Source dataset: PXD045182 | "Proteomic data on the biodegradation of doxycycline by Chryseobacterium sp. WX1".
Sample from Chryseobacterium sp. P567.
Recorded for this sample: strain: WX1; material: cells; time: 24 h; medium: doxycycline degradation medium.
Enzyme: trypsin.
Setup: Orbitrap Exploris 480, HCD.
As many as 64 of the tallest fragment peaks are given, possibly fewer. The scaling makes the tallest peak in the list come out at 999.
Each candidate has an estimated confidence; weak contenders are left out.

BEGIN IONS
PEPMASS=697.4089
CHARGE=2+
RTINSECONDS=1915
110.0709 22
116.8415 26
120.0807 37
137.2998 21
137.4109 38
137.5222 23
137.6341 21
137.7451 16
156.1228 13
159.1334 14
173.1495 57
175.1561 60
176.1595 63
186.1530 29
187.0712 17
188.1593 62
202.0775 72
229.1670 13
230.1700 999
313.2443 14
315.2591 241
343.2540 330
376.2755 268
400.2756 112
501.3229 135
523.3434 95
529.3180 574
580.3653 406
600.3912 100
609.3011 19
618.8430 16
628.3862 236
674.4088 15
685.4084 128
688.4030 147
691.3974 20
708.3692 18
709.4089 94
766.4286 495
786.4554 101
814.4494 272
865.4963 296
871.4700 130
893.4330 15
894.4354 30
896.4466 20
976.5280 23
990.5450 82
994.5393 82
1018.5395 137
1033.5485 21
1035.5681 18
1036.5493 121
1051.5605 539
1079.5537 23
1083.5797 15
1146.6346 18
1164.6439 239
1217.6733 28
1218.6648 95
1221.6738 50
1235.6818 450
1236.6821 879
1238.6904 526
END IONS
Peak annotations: 120.0807 -> immonium F | 187.0712 -> GE internal | 230.1700 -> tag ion | 315.2591 -> a(1) | 343.2540 -> b(1) | 376.2755 -> y(1) | 400.2756 -> b(2) | 501.3229 -> a(3) | 523.3434 -> y(2) | 529.3180 -> b(3) | 580.3653 -> y(3) | 600.3912 -> a(4) | 628.3862 -> b(4) | 685.4084 -> b(5) | 688.4030 -> parent-H2O^2 | 691.3974 -> y(4)-H2O | 709.4089 -> y(4) | 766.4286 -> y(5) | 786.4554 -> a(6) | 814.4494 -> b(6) | 865.4963 -> y(6) | 871.4700 -> b(7) | 976.5280 -> y(7)-H2O | 990.5450 -> a(8) | 994.5393 -> y(7) | 1018.5395 -> b(8) | 1033.5485 -> y(8)-H2O | 1051.5605 -> y(8)
Assignment: [+229.1629]-LGEVGEGFK[+229.1629] - secure, 99%
Mass error: +1.0 ppm; Backbone bonds with an ion: 8 of 8; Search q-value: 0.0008; Precursor neutral mass: 1392.803 Da